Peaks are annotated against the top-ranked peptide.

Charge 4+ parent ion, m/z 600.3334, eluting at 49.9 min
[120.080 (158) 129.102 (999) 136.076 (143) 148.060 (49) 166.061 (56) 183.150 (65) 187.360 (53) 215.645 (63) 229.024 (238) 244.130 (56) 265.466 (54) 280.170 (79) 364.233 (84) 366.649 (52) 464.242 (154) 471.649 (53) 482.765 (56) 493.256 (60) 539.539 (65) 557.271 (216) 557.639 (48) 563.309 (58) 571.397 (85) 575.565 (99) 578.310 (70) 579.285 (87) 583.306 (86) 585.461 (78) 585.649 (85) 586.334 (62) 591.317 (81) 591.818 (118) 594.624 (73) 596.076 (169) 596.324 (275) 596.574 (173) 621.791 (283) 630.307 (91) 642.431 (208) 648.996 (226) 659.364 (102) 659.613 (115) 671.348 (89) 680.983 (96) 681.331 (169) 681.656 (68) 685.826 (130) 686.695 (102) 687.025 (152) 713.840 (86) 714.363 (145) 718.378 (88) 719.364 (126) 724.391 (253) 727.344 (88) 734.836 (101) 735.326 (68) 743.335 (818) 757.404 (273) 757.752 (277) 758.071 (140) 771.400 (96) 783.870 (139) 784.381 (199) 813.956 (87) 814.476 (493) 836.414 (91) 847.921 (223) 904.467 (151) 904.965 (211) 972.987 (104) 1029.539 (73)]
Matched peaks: 596.324 p-NH3++++ isotope, 757.404 y18+++, 724.391 y17+++, 648.996 y15+++, 847.921 y13++, 904.965 y14++ isotope, 596.574 p-NH3++++ 2nd isotope, 596.076 p-NH3++++, 687.025 y16+++ isotope, 904.467 y14++, 136.076 imm. Y, 783.870 y12++, 719.364 y11++, 972.987 y15++, 686.695 y16+++, 671.348 y5-NH3+, 364.233 int. ILH, 280.170 y4++, 1029.539 y16++, 215.645 y3++, 482.765 y7++
Sequence: KVILHLKEDQTEYLEERRV
Confidence: very strong
Mass error: +1.2 ppm | Residues the ladder does not order: D9-E12, Y13-E15, R17-V19

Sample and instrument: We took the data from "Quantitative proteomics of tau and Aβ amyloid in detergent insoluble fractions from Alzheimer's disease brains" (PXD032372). Derived from Homo sapiens. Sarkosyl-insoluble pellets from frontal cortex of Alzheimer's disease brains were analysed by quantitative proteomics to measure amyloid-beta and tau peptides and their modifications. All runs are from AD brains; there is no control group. Recorded for this sample: material: frontal cortex; clinical group: Alzheimer's disease. The proteins were cleaved with Lys-N. Instrument: Orbitrap Eclipse (fragmentation by HCD).